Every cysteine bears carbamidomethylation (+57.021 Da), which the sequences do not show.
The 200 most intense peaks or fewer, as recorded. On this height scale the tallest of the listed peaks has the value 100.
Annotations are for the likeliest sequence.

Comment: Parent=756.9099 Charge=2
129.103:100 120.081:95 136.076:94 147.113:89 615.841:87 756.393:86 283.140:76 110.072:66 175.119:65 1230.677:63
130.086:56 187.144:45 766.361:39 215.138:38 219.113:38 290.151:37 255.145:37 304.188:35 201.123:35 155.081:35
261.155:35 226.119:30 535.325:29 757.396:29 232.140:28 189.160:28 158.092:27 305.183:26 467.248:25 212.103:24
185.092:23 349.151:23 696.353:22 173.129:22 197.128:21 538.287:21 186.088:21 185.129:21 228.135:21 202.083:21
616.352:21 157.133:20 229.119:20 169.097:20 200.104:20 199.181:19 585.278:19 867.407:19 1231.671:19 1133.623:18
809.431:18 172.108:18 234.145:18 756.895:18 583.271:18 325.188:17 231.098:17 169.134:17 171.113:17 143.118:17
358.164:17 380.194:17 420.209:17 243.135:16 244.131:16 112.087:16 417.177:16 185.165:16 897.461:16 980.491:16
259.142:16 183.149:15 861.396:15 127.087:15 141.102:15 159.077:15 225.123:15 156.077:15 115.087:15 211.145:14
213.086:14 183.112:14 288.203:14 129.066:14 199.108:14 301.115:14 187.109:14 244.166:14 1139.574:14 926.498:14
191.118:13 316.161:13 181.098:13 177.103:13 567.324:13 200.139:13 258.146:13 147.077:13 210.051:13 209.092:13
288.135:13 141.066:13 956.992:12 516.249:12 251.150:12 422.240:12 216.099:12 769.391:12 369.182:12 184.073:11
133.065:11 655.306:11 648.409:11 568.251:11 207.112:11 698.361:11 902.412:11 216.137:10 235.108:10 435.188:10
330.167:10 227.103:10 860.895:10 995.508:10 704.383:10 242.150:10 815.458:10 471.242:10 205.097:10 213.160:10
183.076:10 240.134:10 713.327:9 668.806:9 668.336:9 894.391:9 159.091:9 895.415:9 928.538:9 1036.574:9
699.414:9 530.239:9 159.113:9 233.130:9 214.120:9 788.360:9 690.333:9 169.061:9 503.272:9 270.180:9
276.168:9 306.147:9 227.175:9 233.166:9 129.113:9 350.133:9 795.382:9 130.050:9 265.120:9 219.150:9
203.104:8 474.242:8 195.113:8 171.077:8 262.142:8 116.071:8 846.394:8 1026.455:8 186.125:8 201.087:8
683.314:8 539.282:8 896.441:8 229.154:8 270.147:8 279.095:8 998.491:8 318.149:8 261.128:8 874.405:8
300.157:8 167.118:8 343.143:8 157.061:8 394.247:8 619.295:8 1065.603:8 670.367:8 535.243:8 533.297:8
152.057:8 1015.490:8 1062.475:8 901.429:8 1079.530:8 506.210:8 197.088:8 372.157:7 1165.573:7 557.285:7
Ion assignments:
- y1-H2O, 129.103
- imm(F), 120.081
- y1, 147.113
- imm(H), 110.072
- y1-NH3, 130.086
- y2, 261.155
- b3, 349.151
- b2, 202.083
- b5, 585.278
- y2-NH3, 244.131
- b8, 897.461
- b2-H2O, 184.073
- b5-NH3, 568.251
- b6, 698.361
- y7, 815.458
- y9, 1065.603
- a6, 670.367
- a5, 557.285
Hits:
  NSFVHLAQIELNK (90%)
Modified residues: none | Formula: C68H109N19O20 | Precursor error: -2.9 ppm | Protein match: LRRCT domain-containing protein (lron-8, Q9N5D7)
Another precursor seems to contribute: GFTEVITPNMYNK/2 at m/z 757.38, with b2 205.097, b3 306.147, b4 435.188, y6 766.361, y7 867.407, y8 980.491

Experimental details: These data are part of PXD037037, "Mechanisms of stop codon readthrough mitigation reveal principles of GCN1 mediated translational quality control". The study's record names Caenorhabditis elegans and Homo sapiens. Proteolysis was carried out with trypsin. Which instrument and fragmentation? Q Exactive HF and HCD.